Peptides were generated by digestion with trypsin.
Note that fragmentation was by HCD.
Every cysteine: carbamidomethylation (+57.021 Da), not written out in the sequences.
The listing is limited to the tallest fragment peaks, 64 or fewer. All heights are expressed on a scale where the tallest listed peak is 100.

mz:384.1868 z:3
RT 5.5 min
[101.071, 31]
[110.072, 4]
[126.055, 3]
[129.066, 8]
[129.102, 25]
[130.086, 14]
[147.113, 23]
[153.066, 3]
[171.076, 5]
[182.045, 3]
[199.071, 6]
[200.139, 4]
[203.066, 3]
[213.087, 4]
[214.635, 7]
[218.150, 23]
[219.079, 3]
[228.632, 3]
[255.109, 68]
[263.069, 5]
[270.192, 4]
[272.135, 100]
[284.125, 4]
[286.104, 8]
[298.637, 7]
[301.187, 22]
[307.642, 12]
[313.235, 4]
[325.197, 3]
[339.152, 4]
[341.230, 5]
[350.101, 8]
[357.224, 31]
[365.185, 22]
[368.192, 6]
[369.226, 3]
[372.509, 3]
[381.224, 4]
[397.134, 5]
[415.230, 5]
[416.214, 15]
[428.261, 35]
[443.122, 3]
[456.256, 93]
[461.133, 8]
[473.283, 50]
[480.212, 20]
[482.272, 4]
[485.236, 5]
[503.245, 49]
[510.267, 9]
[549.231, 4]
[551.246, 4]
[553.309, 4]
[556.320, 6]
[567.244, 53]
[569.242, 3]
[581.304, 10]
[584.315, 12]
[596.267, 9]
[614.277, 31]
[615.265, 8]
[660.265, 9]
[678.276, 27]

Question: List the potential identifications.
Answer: DRLAQSDM[+15.9949]AK (confidence 0.99)

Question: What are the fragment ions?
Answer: 272.14: b2 | 456.26: b4 | 255.11: b2-NH3 | 567.24: y5 | 503.25: y5-CH4SO | 428.26: a4 | 101.07: imm Q | 357.22: a3 | 678.28: y6-NH3 | 129.10: y1-H2O | 147.11: y1 | 218.15: y2 | 301.19: y3-CH4SO | 365.19: y3 | 480.21: y4 | 416.21: y4-CH4SO | 130.09: y1-NH3 | 584.32: b5 | 350.10: internal SDM[+15.9949] | 556.32: a5 | 368.19: b3-NH3 | 341.23: internal RLA | 263.07: internal DM[+15.9949] | 200.14: y2-H2O | 270.19: internal RL | 339.15: y6-H2O 2+ | 549.23: y5-H2O | 284.13: y5 2+ | 203.07: internal SD | 219.08: internal M[+15.9949]A | 228.63: b4 2+

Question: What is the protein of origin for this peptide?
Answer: Nuclear pore complex protein Nup98-Nup96 (NUP98, P52948), residues 1740 to 1749.

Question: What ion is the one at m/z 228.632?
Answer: The signal at m/z 228.632 is annotated b4 2+: the first 4 residues (DRLA), charge 2+.

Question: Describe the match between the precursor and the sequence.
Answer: The expected m/z is 384.1889, making the error -5.4 ppm.

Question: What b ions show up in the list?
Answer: b2, b4 and b5.